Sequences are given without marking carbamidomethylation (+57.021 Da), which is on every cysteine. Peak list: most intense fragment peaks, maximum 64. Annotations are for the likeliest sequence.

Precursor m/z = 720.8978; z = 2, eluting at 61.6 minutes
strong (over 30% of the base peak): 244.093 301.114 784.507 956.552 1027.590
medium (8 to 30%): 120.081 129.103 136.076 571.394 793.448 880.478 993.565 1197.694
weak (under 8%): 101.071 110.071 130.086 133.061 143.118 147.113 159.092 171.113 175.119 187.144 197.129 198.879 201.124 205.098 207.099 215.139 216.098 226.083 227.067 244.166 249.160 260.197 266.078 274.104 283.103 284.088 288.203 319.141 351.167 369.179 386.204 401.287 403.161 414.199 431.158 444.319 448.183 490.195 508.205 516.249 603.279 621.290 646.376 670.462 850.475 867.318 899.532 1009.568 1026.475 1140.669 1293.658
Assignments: 101.071 is imm(Q), 143.118 is internal GI-CO, 171.113 is internal GI, 175.119 is y1, 216.098 is a2, 226.083 is b2-H2O, 227.067 is b2-NH3, 244.093 is b2, 283.103 is b3-H2O, 284.088 is b3-NH3, 288.203 is y2, 301.114 is b3, 386.204 is a4, 401.287 is y3, 414.199 is b4, 571.394 is y5, 670.462 is y6, 784.507 is y7, 899.532 is y8, 956.552 is y9, 1027.590 is y10, 1140.669 is y11, 1197.694 is y12
Peptide: DQGIAGDNVGLLLR, 99%
Modified residues: none
Bond coverage: 11 of 13
Neutral mass: 1439.781 Da
Termini: one end was not made by the enzyme

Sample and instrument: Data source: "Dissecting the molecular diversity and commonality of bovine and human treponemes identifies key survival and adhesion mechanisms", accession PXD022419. Recorded for this sample: organism: Treponema phagedenis; material: cell pellet. Protease for the digest: trypsin. What were the spectra measured on? Q Exactive.